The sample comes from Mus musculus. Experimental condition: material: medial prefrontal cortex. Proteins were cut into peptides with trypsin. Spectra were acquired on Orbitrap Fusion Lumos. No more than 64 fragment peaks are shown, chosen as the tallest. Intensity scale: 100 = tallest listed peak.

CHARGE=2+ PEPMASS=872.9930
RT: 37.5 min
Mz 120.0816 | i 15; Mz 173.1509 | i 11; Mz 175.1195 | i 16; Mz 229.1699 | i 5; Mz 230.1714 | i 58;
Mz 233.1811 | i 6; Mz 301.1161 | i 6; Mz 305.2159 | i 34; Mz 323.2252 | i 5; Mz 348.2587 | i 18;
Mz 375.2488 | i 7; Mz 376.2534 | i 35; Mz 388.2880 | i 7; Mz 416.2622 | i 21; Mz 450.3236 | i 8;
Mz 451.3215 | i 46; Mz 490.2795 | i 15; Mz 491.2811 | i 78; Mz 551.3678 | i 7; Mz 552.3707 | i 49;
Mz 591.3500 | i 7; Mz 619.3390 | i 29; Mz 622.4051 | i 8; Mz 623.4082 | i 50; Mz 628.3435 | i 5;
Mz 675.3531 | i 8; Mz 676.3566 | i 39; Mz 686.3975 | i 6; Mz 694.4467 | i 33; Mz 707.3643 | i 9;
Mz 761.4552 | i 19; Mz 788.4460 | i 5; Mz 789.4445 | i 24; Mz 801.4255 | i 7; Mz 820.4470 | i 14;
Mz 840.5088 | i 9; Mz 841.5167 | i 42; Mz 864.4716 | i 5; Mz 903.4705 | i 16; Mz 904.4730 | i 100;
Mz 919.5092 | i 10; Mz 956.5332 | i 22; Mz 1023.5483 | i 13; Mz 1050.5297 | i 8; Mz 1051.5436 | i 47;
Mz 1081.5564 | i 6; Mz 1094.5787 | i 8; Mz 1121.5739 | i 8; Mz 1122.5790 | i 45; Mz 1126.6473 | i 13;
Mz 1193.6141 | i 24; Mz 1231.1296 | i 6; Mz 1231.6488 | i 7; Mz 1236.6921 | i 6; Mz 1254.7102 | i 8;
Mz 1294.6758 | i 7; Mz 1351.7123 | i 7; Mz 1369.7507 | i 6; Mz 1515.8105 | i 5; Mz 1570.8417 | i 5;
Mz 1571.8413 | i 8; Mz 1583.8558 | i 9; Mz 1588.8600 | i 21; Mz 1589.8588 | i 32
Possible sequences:
#1 [TMTpro]-ADQGLDFAATK[TMTpro] (99%)
Mods: a TMTpro tag on the N-terminus and a TMTpro tag on K11
Molecular formula: C65[13C]14H127N15[15N]4O24
Calculated mass: 1743.9652 Da
Precursor error: +3.6 ppm
Matched intensity: 69%
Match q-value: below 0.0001
Source protein: Microtubule-associated protein 2 (Map2, P20357)
Precursor neutral mass: 1743.971 Da
Fragment annotation:
Mz 120.0816 | i 15 | annotation immonium F; Mz 173.1509 | i 11 | annotation unknown; Mz 175.1195 | i 16 | annotation unknown; Mz 229.1699 | i 5 | annotation unknown; Mz 230.1714 | i 58 | annotation unknown;
Mz 233.1811 | i 6 | annotation unknown; Mz 301.1161 | i 6 | annotation int DQG; Mz 305.2159 | i 34 | annotation intact tag; Mz 323.2252 | i 5 | annotation unknown; Mz 348.2587 | i 18 | annotation a1;
Mz 375.2488 | i 7 | annotation unknown; Mz 376.2534 | i 35 | annotation b1; Mz 388.2880 | i 7 | annotation unknown; Mz 416.2622 | i 21 | annotation unknown; Mz 450.3236 | i 8 | annotation unknown;
Mz 451.3215 | i 46 | annotation y1; Mz 490.2795 | i 15 | annotation unknown; Mz 491.2811 | i 78 | annotation b2; Mz 551.3678 | i 7 | annotation unknown; Mz 552.3707 | i 49 | annotation y2;
Mz 591.3500 | i 7 | annotation a3; Mz 619.3390 | i 29 | annotation b3; Mz 622.4051 | i 8 | annotation unknown; Mz 623.4082 | i 50 | annotation y3; Mz 628.3435 | i 5 | annotation unknown;
Mz 675.3531 | i 8 | annotation unknown; Mz 676.3566 | i 39 | annotation b4; Mz 686.3975 | i 6 | annotation unknown; Mz 694.4467 | i 33 | annotation y4; Mz 707.3643 | i 9 | annotation unknown;
Mz 761.4552 | i 19 | annotation a5; Mz 788.4460 | i 5 | annotation unknown; Mz 789.4445 | i 24 | annotation b5; Mz 801.4255 | i 7 | annotation unknown; Mz 820.4470 | i 14 | annotation unknown;
Mz 840.5088 | i 9 | annotation unknown; Mz 841.5167 | i 42 | annotation y5; Mz 864.4716 | i 5 | annotation precursor-17^2; Mz 903.4705 | i 16 | annotation unknown; Mz 904.4730 | i 100 | annotation b6;
Mz 919.5092 | i 10 | annotation unknown; Mz 956.5332 | i 22 | annotation y6; Mz 1023.5483 | i 13 | annotation a7; Mz 1050.5297 | i 8 | annotation unknown; Mz 1051.5436 | i 47 | annotation b7;
Mz 1081.5564 | i 6 | annotation unknown; Mz 1094.5787 | i 8 | annotation a8; Mz 1121.5739 | i 8 | annotation unknown; Mz 1122.5790 | i 45 | annotation b8; Mz 1126.6473 | i 13 | annotation y8;
Mz 1193.6141 | i 24 | annotation b9; Mz 1231.1296 | i 6 | annotation unknown; Mz 1231.6488 | i 7 | annotation unknown; Mz 1236.6921 | i 6 | annotation y9-18; Mz 1254.7102 | i 8 | annotation y9;
Mz 1294.6758 | i 7 | annotation b10; Mz 1351.7123 | i 7 | annotation y10-18; Mz 1369.7507 | i 6 | annotation y10; Mz 1515.8105 | i 5 | annotation unknown; Mz 1570.8417 | i 5 | annotation unknown;
Mz 1571.8413 | i 8 | annotation unknown; Mz 1583.8558 | i 9 | annotation unknown; Mz 1588.8600 | i 21 | annotation unknown; Mz 1589.8588 | i 32 | annotation unknown